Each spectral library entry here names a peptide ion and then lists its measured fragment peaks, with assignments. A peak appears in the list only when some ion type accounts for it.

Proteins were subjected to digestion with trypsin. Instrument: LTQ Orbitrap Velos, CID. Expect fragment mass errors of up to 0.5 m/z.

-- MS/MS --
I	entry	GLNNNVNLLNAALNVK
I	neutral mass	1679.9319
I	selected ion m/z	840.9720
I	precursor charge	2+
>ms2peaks
343.2   7 "y3-NH3"
360.2   14 "y3"
473.3   16 "y4"
496.2   6 "b5-NH3"
513.4   6 "b5"
544.4   16 "y5"
595.3   15 "b6-NH3"
612.4   11 "b6"
615.4   21 "y6"
698.9   6 "y13 2+"
709.5   9 "b7-NH3"
712.4   6 "y7-NH3"
729.4   50 "y7"
730.5   7 "y7 isotope"
756.0   13 "y14 2+"
822.5   69 "b8-NH3"
935.6   17 "b9-NH3"
952.6   13 "b9"
955.6   25 "y9"
1052.6   7 "y10-NH3"
1069.7   100 "y10"
1070.6   23 "y10 isotope"
1120.6   10 "b11-NH3"
1137.7   13 "b11"
1151.6   7 "y11-NH3"
1168.6   28 "y11"
1169.7   5 "y11 isotope"
1191.7   6 "b12-NH3"
1208.6   7 "b12"
1282.8   9 "y12"
1304.7   6 "b13-NH3"
1321.7   8 "b13"
1517.8   7 "b15-NH3"
1534.8   8 "b15"
Probability: 99%

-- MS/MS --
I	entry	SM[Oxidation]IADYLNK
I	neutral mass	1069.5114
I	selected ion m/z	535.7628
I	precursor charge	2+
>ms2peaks
218.0   3 "b2-NH3"
235.0   33 "b2"
261.1   7 "y2"
330.1   2 "b3-H2O"
348.1   20 "b3"
374.2   4 "y3"
419.1   8 "b4"
420.2   1 "b4 isotope"
492.4   11 "y8 2+"
526.9   11 "precursor-H2O 2+"
652.3   24 "y5"
653.3   5 "y5 isotope"
679.3   3 "b6-H2O"
697.3   5 "b6"
723.4   80 "y6"
724.4   18 "y6 isotope"
792.4   2 "b7-H2O"
793.4   1 "b7-H2O isotope"
810.4   8 "b7"
811.4   2 "b7 isotope"
836.4   100 "y7"
837.4   25 "y7 isotope"
924.4   4 "b8"
Probability: 99%

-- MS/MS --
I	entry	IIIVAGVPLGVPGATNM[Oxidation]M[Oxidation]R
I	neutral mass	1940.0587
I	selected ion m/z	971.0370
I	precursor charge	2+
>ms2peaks
510.3   3 "b5"
567.2   14 "b6"
568.4   3 "b6 isotope"
638.5   8 "a7 or y12 2+"
666.4   29 "b7"
667.4   7 "b7 isotope"
876.5   8 "b9"
877.5   3 "b9 isotope"
909.4   66 "y8"
910.4   23 "y8 isotope"
933.5   13 "b10"
934.5   4 "b10 isotope"
991.4   9 "y9-NH3"
992.5   3 "y9-NH3 isotope"
1004.6   3 "a11"
1008.5   5 "y9"
1032.6   27 "b11"
1033.7   13 "b11 isotope"
1065.4   12 "y10"
1066.4   6 "y10 isotope"
1257.5   4 "y12-H2O"
1275.6   100 "y12"
1276.5   58 "y12 isotope"
1431.6   6 "y14"
1432.6   4 "y14 isotope"
Probability: 95%